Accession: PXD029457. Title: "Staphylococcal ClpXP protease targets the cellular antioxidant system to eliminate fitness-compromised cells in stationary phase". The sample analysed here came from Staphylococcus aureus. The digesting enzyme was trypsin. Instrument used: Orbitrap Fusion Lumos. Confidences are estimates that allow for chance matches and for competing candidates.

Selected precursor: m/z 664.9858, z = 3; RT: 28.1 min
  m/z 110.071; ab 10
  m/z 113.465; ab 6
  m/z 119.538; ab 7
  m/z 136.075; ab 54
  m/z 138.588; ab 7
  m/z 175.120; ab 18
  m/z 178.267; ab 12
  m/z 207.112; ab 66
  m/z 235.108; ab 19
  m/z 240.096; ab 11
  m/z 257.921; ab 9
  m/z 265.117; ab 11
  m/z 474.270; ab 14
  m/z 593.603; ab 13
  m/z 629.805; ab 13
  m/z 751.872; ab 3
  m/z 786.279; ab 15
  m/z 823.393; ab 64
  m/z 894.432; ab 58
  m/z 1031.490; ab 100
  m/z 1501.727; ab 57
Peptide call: AYEQSGVNIHAGYEAVER - 90%
Mods: none
Chemical formula: C86H129N25O30
Calculated mass: 1991.9337 Da
Intensity explained: 83%
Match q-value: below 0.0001
From protein: Phosphoribosylformylglycinamidine cyclo-ligase (purM, P67721)
Location: 4-21
Neutral mass: 1991.936 Da
Order not fixed by the main ion series: A1-Y2, E3-Q4, S5-V7, N8-I9, G12-E14, A15-E17
Annotated peaks:
y1 175.120
y4 474.270
y7 823.393
y8 894.432
y9 1031.490
y11(2+) 629.805
y14 1501.727
b2 235.108
a2 207.112
imm H 110.071
imm Y 136.075